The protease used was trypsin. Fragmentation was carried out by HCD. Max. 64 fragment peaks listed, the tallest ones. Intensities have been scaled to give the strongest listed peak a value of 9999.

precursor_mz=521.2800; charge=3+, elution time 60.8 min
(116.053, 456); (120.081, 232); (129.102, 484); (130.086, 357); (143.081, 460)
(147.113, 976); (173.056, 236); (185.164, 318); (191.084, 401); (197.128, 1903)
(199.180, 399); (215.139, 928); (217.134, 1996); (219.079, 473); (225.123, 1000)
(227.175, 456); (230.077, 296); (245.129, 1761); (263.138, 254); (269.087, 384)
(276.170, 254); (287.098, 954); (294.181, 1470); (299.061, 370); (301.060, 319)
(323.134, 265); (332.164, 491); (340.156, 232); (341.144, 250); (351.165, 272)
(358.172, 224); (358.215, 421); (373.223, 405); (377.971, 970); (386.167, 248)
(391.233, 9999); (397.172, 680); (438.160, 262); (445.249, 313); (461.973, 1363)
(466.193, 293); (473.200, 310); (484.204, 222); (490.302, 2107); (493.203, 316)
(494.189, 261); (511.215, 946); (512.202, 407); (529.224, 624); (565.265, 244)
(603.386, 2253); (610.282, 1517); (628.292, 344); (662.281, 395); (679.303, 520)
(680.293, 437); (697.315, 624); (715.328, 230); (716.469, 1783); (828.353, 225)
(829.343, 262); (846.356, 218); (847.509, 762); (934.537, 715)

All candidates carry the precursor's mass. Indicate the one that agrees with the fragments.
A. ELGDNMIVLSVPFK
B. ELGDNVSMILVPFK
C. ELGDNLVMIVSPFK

It is B, ELGDNVSMILVPFK.

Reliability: near certain
Explained peaks:
  147.113 y1
  294.181 y2
  391.233 y3
  490.302 y4
  603.386 y5
  716.469 y6
  847.509 y7
  934.537 y8
  529.224 b5
  628.292 b6
  715.328 b7
  129.102 y1-18
  130.086 y1-17
  276.170 y2-18
  373.223 y3-18
  225.123 b2-18
  397.172 b4-18
  511.215 b5-18
  512.202 b5-17
  610.282 b6-18
  697.315 b7-18
  828.353 b8-18
  829.343 b8-17
  215.139 a2
  173.056 internal-GD
  191.084 internal-SM-28
  197.128 internal-VP
  199.180 internal-IL-28
  219.079 internal-SM
  227.175 internal-IL
  230.077 internal-DN
  245.129 internal-MI
  287.098 internal-GDN
  332.164 internal-SMI
  358.215 internal-MIL
  386.167 internal-GDNV
  445.249 internal-SMIL
  120.081 immonium F